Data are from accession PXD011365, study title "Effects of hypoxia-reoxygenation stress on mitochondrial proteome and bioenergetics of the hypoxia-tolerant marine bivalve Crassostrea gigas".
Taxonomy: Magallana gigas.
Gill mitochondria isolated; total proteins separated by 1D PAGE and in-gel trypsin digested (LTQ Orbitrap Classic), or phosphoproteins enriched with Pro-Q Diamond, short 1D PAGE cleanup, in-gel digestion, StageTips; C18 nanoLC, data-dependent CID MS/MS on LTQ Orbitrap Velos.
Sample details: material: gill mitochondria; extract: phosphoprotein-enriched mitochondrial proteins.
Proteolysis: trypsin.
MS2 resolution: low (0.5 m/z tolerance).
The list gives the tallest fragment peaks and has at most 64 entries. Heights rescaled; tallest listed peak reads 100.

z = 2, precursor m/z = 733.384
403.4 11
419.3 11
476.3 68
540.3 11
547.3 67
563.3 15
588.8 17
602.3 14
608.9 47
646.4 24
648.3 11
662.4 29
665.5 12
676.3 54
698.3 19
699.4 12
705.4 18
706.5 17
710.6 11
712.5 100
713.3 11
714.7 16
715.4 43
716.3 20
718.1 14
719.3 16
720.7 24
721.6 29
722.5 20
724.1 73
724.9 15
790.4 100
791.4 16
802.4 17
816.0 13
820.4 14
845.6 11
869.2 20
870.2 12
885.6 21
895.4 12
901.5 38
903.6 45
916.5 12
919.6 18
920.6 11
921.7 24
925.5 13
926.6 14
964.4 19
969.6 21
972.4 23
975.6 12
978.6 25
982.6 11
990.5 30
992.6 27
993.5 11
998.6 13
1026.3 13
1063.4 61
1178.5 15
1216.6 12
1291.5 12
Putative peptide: AAFLC[Carbamidomethyl]LGSVAGMLR (99%)
Molecular formula: C64H108N18O17S2
Share of listed intensity explained: 53%
Cleavages seen: 10 of 13
Residues whose order the peaks leave open: G7-S8, L13-R14
Annotated peaks: 403.4 b4 | 419.3 y3 | 476.3 y4 | 547.3 y5 | 563.3 b5 | 588.8 y11^2 | 646.4 y6 | 648.3 a6 | 662.4 y12^2 | 676.3 b6 | 705.4 a7 | 715.4 b7-H2O or y7-H2O | 724.1 precursor-H2O^2 | 790.4 y8 | 791.4 y8+i | 802.4 b8-H2O | 820.4 b8 | 901.5 b9-H2O | 903.6 y9 | 919.6 b9 | 920.6 b9+i | 972.4 b10-H2O | 990.5 b10 | 1063.4 y10 | 1178.5 b12